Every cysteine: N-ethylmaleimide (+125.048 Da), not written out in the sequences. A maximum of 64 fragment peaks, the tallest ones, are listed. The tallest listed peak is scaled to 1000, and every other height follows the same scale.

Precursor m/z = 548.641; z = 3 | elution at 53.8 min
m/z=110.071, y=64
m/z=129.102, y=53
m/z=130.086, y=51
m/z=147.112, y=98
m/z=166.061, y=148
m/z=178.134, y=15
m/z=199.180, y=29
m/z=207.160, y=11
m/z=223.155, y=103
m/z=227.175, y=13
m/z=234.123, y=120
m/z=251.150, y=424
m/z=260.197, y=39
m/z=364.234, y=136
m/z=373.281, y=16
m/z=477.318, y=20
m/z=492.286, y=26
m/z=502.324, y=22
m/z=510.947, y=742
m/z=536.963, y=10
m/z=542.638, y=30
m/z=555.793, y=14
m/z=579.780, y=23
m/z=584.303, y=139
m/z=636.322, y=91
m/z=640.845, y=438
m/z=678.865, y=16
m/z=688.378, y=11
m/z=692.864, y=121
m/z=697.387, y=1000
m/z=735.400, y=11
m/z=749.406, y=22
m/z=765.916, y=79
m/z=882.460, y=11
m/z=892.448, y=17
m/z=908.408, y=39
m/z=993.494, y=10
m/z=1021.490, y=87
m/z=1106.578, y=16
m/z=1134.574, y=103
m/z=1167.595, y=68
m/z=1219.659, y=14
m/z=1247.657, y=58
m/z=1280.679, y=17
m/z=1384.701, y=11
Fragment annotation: {"imm(H)": 110.071, "y1-18": 129.102, "y1-17": 130.086, "y1": 147.112, "internal IL-28": 199.180, "a2": 223.155, "internal IL": 227.175, "b2": 251.150, "y2": 260.197, "b3": 364.234, "y3": 373.281, "b4": 477.318, "y4": 502.324, "y13(3+)": 510.947, "parent-18(3+)": 542.638, "y9(2+)": 555.793, "y10(2+)": 584.303, "b11(2+)": 636.322, "y11(2+)": 640.845, "y12-18(2+)": 688.378, "b12(2+)": 692.864, "y12(2+)": 697.387, "b13(2+)": 749.406, "y13(2+)": 765.916, "y10": 1167.595, "y11": 1280.679}
Rank 1: IHILGSSYRDELLK, 0.99
Molecular formula: C74H122N20O22
Explained intensity: 84%
Observed mass: 1642.901 Da
Order not fixed by the main ion series: S6-D10

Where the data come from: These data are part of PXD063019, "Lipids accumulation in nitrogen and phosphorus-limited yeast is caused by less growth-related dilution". Species listed for the study: Yarrowia lipolytica and Rhodotorula toruloides. Sample details: strain: IFO0880; material: cells; method: label-free data-dependent acquisition, Orbitrap Fusion Lumos. The digesting enzyme was trypsin. Precursor fragmentation: HCD.